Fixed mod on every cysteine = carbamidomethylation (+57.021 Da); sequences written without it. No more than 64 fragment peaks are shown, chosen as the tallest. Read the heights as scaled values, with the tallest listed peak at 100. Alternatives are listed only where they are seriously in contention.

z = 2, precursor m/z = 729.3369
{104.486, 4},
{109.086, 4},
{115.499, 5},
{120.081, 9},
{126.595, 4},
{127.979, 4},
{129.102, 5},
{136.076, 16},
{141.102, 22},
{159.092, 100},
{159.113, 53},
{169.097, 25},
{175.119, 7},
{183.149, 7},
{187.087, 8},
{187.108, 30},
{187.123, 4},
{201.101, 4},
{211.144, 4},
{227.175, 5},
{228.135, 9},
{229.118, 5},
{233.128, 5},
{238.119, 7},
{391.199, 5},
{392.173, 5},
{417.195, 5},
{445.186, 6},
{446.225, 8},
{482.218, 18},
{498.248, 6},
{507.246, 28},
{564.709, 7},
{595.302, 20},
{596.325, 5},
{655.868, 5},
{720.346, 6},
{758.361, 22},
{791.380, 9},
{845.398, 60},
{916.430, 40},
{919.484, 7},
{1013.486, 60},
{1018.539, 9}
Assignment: (pyro)-QFWPASYLCFR [99%]
Calculated mass: 1456.6598 Da
Matched intensity: 65%
Bond coverage: 7 of 10
Fragment assignments: [(120.081, "immonium F"), (136.076, "immonium Y"), (141.102, "internal PA-CO"), (159.092, "immonium W"), (169.097, "internal PA"), (175.119, "y1"), (417.195, "a3"), (445.186, "b3"), (482.218, "y3"), (507.246, "y8^2+"), (595.302, "y4"), (758.361, "y5"), (845.398, "y6"), (916.430, "y7"), (1013.486, "y8")]

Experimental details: The sample was sourced from Homo sapiens. Sample details: run type: fraction series; strain: MHCC97H; material: cells; health: hepatocellular carcinoma; method: Q Exactive, data-dependent LC-MS/MS; fraction: fraction 21. The experiment used HCD for fragmentation.